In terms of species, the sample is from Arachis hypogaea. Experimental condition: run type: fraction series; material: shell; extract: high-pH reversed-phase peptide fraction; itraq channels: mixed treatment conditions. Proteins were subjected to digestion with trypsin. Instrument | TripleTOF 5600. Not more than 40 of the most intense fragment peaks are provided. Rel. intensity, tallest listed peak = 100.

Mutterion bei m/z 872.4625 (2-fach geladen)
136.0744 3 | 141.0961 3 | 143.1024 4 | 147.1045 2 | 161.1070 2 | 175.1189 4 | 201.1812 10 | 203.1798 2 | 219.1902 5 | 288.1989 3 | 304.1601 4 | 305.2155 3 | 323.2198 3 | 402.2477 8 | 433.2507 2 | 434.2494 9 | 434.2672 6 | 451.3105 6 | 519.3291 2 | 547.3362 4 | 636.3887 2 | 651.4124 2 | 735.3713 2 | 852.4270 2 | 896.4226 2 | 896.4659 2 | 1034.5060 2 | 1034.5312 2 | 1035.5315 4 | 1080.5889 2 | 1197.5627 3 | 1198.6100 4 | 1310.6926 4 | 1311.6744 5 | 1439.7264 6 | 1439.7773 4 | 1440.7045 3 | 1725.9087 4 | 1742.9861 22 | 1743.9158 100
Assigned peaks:
| m/z | ion |
|---|---|
| 175.1189 | y1 +R |
| 288.1989 | y2 +I |
| 402.2477 | y3 +N |
| 735.3713 | y6 +AFD |
| 1034.5312 | y9 +GEL |
| 1310.6926 | y11 +LY |
| 434.2494 | b1 +[iTRAQ8plex]-E |
| 547.3362 | b2 +L |
| 896.4659 | b5 +YGE |
| 1080.5889 | b7 +LA |
| 1439.7264 | b10-NH3 |
| 1743.9158 | p |
| 136.0744 | imm Y |
Peptide: [iTRAQ8plex]-ELYGELAFDNIR - 0.99
Elemental formula: C72[13C]7H122N19[15N]O24
Precursor error: -2.4 ppm
Bond coverage: 9 of 11
Organism: Arachis hypogaea
Observed mass: 1742.910 Da